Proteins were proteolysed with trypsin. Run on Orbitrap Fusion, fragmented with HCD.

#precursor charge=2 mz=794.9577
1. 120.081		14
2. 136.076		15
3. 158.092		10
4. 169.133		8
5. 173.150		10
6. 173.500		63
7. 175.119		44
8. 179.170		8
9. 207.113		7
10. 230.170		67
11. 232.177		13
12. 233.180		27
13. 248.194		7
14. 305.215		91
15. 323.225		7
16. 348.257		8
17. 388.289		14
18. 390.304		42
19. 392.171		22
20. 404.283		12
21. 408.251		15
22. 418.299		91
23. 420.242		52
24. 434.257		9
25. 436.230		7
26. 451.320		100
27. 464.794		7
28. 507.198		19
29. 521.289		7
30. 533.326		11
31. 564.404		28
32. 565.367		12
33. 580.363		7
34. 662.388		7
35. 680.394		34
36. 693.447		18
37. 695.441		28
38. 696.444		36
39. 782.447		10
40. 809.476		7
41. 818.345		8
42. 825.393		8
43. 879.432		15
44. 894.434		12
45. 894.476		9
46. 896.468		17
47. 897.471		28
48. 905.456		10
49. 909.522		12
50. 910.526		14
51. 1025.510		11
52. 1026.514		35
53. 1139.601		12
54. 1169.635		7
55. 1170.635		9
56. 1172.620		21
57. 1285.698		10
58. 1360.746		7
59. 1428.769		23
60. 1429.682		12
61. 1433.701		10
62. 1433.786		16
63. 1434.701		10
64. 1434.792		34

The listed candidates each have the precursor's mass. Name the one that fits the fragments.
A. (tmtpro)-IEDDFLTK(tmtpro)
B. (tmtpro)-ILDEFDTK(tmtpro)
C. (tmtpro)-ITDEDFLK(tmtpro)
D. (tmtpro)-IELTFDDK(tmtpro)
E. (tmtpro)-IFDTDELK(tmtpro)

E, which is (tmtpro)-IFDTDELK(tmtpro).

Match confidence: 0.99
Identified fragments: 120.081 = imm F, 305.215 = cleaved tag, 390.304 = a(1), 418.299 = b(1), 451.320 = y(1), 564.404 = y(2), 565.367 = b(2), 662.388 = b(3)-H2O, 680.394 = b(3), 693.447 = y(3), 896.468 = b(5), 909.522 = y(5), 910.526 = y(5)+i, 1025.510 = b(6)